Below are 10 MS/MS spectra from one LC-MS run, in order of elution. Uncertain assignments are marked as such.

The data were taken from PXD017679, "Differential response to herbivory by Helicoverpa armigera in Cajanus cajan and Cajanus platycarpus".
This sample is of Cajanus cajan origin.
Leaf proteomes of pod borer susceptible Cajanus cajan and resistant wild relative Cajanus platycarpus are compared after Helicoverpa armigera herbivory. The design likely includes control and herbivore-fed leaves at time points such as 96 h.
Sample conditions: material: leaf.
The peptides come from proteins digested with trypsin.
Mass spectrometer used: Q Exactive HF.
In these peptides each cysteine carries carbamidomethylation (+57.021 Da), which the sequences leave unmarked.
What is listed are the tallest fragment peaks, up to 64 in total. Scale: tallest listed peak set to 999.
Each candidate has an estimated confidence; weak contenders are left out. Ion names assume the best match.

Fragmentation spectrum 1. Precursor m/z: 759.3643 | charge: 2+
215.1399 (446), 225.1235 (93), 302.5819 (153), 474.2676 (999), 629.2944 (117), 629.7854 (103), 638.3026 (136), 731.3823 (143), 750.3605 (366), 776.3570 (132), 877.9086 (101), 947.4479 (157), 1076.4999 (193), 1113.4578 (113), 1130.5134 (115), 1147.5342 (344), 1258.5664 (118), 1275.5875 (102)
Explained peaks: 731.3823 -> y7 | 947.4479 -> y9 +TD | 1076.4999 -> y10 +E | 1147.5342 -> y11 +A | 1275.5875 -> y12 +Q | 638.3026 -> y12^2 | 629.2944 -> b12^2 | 1130.5134 -> y11-NH3 | 1258.5664 -> y12-NH3 | 629.7854 -> y12-NH3^2 | 225.1235 -> b2-H2O | 215.1399 -> a2 | 750.3605 -> p-H2O^2
Proposed peptide: EIQAETDREAGGNK
Posterior probability: 0.90
Modifications: none; Calculated mass: 1516.7118 Da; Observed mass: 1516.714 Da

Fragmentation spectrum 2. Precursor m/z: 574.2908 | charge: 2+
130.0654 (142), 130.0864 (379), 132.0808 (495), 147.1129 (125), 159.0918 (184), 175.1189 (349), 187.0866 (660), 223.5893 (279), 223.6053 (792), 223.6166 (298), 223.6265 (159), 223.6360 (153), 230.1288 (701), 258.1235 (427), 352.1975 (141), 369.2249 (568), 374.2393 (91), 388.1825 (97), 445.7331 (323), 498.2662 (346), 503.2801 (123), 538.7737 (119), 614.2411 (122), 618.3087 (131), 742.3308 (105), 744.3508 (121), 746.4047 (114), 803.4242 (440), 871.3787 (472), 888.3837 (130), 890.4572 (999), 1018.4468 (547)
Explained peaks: 147.1129 -> y1 +K | 374.2393 -> y3 +NI | 503.2801 -> y4 +E | 618.3087 -> y5 +D | 746.4047 -> y6 +K | 803.4242 -> y7 +G | 890.4572 -> y8 +S | 445.7331 -> y8^2 | 538.7737 -> y9^2 +W | 258.1235 -> b2 +AW | 888.3837 -> b8 | 130.0864 -> y1-NH3 | 230.1288 -> a2 | 388.1825 -> int(SGKD) | 159.0918 -> W immonium
Proposed peptide: AWSGKDENIK
Posterior probability: 0.99
Modifications: none; Calculated mass: 1146.5669 Da; Observed mass: 1146.567 Da

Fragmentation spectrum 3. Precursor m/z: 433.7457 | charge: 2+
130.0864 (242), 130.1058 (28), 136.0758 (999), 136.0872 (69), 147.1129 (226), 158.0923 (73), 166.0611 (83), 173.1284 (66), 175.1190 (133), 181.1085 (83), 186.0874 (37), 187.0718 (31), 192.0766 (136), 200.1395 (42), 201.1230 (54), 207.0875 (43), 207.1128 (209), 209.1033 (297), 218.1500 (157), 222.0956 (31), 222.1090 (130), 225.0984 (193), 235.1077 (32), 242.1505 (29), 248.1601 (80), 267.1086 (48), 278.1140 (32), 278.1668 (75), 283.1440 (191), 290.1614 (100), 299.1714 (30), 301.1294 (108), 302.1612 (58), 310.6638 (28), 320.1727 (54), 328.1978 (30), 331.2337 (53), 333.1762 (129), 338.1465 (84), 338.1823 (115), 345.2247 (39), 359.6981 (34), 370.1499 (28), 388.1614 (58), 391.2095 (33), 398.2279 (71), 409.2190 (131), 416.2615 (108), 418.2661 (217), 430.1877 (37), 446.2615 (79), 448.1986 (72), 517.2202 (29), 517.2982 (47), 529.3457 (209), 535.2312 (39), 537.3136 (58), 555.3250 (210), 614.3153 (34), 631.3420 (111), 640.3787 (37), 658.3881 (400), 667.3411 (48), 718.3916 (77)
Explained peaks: 175.1190 -> y1 +R | 345.2247 -> y3 +GL | 416.2615 -> y4 +A | 529.3457 -> y5 +I | 658.3881 -> y6 +E | 398.2279 -> y7^2 +H | 209.1033 -> b2 +AH | 338.1465 -> b3 +E | 158.0923 -> y1-NH3 | 328.1978 -> y3-NH3 | 640.3787 -> y6-H2O | 181.1085 -> a2 | 242.1505 -> int(IAG)
Proposed peptide: AHEIAGLR
Posterior probability: 0.99
Modifications: none; Calculated mass: 865.4770 Da; Observed mass: 865.477 Da

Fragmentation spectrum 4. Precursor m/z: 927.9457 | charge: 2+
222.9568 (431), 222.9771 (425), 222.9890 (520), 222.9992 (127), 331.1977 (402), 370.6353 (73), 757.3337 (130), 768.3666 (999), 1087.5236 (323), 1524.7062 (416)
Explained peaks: 331.1977 -> y3 +PSK | 1087.5236 -> y10 | 768.3666 -> b6 | 1524.7062 -> b13
Proposed peptide: RAVYYDPETGKEDPSK
Posterior probability: 0.60
Observed mass: 1853.877 Da

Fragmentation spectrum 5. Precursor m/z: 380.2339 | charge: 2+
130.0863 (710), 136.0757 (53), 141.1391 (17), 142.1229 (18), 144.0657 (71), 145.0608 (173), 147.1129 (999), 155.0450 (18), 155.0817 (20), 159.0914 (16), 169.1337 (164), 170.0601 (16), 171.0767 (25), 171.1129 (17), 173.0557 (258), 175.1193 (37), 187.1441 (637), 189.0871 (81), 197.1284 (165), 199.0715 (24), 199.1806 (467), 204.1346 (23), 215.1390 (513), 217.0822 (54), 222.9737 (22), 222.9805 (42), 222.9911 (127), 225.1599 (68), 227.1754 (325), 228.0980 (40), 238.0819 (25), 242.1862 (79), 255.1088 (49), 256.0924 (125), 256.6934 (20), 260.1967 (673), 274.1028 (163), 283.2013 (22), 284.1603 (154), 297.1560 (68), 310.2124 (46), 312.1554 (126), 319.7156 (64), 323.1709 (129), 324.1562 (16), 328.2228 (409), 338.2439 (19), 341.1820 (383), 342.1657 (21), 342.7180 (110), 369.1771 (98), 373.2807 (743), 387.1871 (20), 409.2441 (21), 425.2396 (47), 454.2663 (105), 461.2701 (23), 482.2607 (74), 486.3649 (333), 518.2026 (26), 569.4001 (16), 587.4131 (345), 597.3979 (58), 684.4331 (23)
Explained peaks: 147.1129 -> y1 +K | 260.1967 -> y2 +L | 373.2807 -> y3 +L | 486.3649 -> y4 +I | 587.4131 -> y5 +T | 173.0557 -> b2 +GD | 274.1028 -> b3 +T | 387.1871 -> b4 +I | 130.0863 -> y1-NH3 | 242.1862 -> y2-H2O | 569.4001 -> y5-H2O | 684.4331 -> y6-H2O | 342.7180 -> y6-H2O^2 | 155.0450 -> b2-H2O | 256.0924 -> b3-H2O | 369.1771 -> b4-H2O | 482.2607 -> b5-H2O | 145.0608 -> a2 | 187.1441 -> int(TI-CO) | 189.0871 -> int(DT-CO) | 197.1284 -> int(TI-H2O) | 199.0715 -> int(DT-H2O) | 199.1806 -> int(IL-CO) | 215.1390 -> int(TI) | 217.0822 -> int(DT) | 227.1754 -> int(IL) | 310.2124 -> int(TIL-H2O) | 328.2228 -> int(TIL)
Proposed peptide: GDTILLK
Posterior probability: 0.50
Other contenders: GDTILIK, probability 0.50
Observed mass: 758.453 Da

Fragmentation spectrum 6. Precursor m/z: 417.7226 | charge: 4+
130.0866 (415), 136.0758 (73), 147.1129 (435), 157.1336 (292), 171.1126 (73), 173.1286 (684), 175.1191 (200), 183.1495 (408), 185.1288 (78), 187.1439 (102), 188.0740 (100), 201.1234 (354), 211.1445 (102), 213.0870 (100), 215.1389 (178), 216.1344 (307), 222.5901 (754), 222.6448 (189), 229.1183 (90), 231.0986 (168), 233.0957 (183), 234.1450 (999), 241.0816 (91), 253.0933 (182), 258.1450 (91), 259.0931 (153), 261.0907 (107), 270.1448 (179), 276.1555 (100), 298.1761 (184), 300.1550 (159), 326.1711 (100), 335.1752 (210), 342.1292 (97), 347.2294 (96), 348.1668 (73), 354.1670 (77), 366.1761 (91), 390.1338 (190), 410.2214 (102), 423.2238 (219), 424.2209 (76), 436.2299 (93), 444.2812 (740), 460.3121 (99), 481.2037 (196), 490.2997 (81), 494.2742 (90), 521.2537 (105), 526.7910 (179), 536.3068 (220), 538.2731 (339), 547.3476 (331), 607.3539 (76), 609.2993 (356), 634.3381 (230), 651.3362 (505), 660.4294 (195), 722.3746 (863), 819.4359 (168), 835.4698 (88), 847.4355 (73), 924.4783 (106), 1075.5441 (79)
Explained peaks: 147.1129 -> y1 +K | 234.1450 -> y2 +S | 347.2294 -> y3 +I | 444.2812 -> y4 +P | 222.6448 -> y4^2 | 924.4783 -> y8 | 526.7910 -> y9^2 +K | 261.0907 -> b2 +ME | 390.1338 -> b3 +E | 130.0866 -> y1-NH3 | 216.1344 -> y2-H2O | 233.0957 -> a2 | 298.1761 -> int(PIS) | 326.1711 -> int(LDP) | 366.1761 -> int(DHL) | 481.2037 -> int(DHLD) | 494.2742 -> int(IKDH)
Proposed peptide: MEEIIKDHLDPISK
Posterior probability: 0.99
Modifications: none; Calculated mass: 1666.8600 Da; Observed mass: 1666.861 Da

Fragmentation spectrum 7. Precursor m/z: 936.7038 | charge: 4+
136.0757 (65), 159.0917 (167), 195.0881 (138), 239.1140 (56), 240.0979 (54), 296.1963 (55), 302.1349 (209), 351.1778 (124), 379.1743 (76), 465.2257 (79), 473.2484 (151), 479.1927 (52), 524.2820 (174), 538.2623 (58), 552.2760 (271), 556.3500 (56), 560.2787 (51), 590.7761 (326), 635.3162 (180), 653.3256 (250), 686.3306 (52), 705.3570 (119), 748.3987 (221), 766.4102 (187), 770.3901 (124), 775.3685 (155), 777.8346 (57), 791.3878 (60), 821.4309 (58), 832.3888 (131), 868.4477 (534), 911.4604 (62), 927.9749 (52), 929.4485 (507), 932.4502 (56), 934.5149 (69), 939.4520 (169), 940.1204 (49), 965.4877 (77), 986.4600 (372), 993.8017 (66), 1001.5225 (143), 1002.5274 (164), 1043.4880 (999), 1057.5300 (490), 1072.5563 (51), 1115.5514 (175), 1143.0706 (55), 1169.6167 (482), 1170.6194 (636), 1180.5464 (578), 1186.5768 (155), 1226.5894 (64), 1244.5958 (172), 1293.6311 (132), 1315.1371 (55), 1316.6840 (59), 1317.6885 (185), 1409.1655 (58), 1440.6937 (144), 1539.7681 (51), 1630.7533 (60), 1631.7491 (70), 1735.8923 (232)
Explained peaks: 473.2484 -> y4 | 560.2787 -> y5 +S | 775.3685 -> y8 +GGT | 832.3888 -> y9 +G | 929.4485 -> y10 +P | 465.2257 -> y10^2 | 986.4600 -> y11 +G | 1043.4880 -> y12 +G | 1180.5464 -> y13 +H | 590.7761 -> y13^2 | 1293.6311 -> y14 +I | 1440.6937 -> y15 +F | 1539.7681 -> y16 +V | 770.3901 -> y16^2 | 1735.8923 -> y18 +PV | 868.4477 -> y18^2 | 965.4877 -> y20^2 +GH | 1057.5300 -> y22^2 +PS | 705.3570 -> y22^3 | 1143.0706 -> y24^2 +GN | 1186.5768 -> y25^2 +S | 791.3878 -> y25^3 | 1315.1371 -> y27^2 +EQ | 302.1349 -> b3 +VSD | 552.2760 -> b5 +LH | 653.3256 -> b6 +T | 766.4102 -> b7 +I | 1115.5514 -> b9 +YW | 1244.5958 -> b10 +E | 1630.7533 -> b14 | 927.9749 -> y19-H2O^2 | 635.3162 -> b6-H2O | 748.3987 -> b7-H2O | 911.4604 -> b8-H2O | 1226.5894 -> b10-H2O | 524.2820 -> a5 | 932.4502 -> p-NH3^4 | 195.0881 -> int(GH) | 239.1140 -> int(HT) | 296.1963 -> int(PVV) | 379.1743 -> int(PSGH) | 479.1927 -> int(YWE) | 556.3500 -> int(PVVFI) | 136.0757 -> Y immonium | 159.0917 -> W immonium | 1631.7491 -> b14 M+1
Proposed peptide: VSDLHTIYWEQSGNPSGHPVVFIHGGPGGGTSPSNR
Posterior probability: 0.99
Modifications: none; Calculated mass: 3742.7877 Da; Observed mass: 3742.786 Da

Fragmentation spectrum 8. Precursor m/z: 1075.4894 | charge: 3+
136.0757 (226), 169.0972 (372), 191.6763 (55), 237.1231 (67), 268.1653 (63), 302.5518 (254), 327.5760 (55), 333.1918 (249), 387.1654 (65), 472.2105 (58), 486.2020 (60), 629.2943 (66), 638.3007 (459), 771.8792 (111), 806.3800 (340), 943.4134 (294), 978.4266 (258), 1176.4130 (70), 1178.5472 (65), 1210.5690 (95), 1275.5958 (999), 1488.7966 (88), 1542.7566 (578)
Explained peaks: 333.1918 -> y2 +WK | 806.3800 -> y6 | 978.4266 -> y8 +GD | 1178.5472 -> y10 +TV | 1275.5958 -> y11 +P | 638.3007 -> y11^2 | 1542.7566 -> y14 +PAV | 771.8792 -> y14^2 | 629.2943 -> y11-H2O^2 | 169.0972 -> int(PA) | 268.1653 -> int(PAV) | 136.0757 -> Y immonium
Proposed peptide: EGTYENTEGCAQQTLPAVPTVGDSRDDWK
Posterior probability: 0.60
Observed mass: 3223.446 Da

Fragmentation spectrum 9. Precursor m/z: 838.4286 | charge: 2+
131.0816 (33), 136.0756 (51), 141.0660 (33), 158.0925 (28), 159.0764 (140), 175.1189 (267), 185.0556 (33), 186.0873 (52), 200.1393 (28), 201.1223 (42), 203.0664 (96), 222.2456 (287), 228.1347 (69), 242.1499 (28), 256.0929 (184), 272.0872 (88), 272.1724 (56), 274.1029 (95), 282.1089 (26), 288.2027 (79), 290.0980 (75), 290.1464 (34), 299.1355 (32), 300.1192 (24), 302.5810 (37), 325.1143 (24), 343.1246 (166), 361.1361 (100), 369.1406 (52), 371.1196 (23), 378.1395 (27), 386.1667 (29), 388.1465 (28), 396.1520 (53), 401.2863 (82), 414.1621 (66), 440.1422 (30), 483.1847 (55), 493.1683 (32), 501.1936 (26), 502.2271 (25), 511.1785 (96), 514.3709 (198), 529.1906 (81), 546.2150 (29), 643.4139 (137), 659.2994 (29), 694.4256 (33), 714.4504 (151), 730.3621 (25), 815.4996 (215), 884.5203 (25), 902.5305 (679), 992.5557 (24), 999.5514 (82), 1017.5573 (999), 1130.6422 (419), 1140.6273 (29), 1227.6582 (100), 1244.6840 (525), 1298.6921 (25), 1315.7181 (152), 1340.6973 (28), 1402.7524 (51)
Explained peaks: 175.1189 -> y1 +R | 288.2027 -> y2 +I | 401.2863 -> y3 +L | 514.3709 -> y4 +L | 643.4139 -> y5 +E | 714.4504 -> y6 +A | 815.4996 -> y7 +T | 902.5305 -> y8 +S | 1017.5573 -> y9 +D | 1130.6422 -> y10 +L | 1244.6840 -> y11 +N | 1315.7181 -> y12 +A | 1402.7524 -> y13 +S | 159.0764 -> b2 +AS | 274.1029 -> b3 +D | 361.1361 -> b4 +S | 546.2150 -> b6 +AN | 659.2994 -> b7 +L | 158.0925 -> y1-NH3 | 884.5203 -> y8-H2O | 999.5514 -> y9-H2O | 1227.6582 -> y11-NH3 | 1298.6921 -> y12-NH3 | 141.0660 -> b2-H2O | 256.0929 -> b3-H2O | 343.1246 -> b4-H2O | 414.1621 -> b5-H2O | 529.1906 -> b6-NH3 | 131.0816 -> a2 | 185.0556 -> int(SD-H2O) | 186.0873 -> int(AN) | 200.1393 -> int(NL-CO) | 203.0664 -> int(SD) | 228.1347 -> int(NL) | 272.0872 -> int(SDS-H2O) | 290.0980 -> int(SDS) | 388.1465 -> int(DSAN)
Proposed peptide: ASDSANLDSTAELLIR
Posterior probability: 0.99
Modifications: none; Calculated mass: 1674.8424 Da; Observed mass: 1674.843 Da

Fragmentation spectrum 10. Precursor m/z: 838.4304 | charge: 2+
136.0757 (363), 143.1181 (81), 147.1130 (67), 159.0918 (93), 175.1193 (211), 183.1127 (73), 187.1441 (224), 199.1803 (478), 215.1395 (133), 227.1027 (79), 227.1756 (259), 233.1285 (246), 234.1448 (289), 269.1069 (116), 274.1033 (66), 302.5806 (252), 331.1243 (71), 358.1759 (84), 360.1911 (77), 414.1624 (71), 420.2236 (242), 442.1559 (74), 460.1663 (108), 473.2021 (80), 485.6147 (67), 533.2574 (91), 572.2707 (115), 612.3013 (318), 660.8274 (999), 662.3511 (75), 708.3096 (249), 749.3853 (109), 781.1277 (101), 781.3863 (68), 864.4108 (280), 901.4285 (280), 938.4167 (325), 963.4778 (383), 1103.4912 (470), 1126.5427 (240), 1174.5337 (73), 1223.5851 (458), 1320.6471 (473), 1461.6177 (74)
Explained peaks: 147.1130 -> y1 +K | 234.1448 -> y2 +S | 420.2236 -> y3 +W | 662.3511 -> y5 +LE | 749.3853 -> y6 +S | 864.4108 -> y7 +D | 963.4778 -> y8 +V | 1126.5427 -> y9 +Y | 1223.5851 -> y10 +P | 612.3013 -> y10^2 | 1320.6471 -> y11 +P | 660.8274 -> y11^2 | 227.1756 -> b2 +LL | 199.1803 -> a2 | 227.1027 -> int(EP) | 358.1759 -> int(PPY) | 360.1911 -> int(PYV) | 572.2707 -> int(PPYVD) | 136.0757 -> Y immonium | 159.0918 -> W immonium
Proposed peptide: LLEPPYVDSLEWSK
Posterior probability: 0.99
Modifications: none; Calculated mass: 1674.8505 Da; Observed mass: 1674.846 Da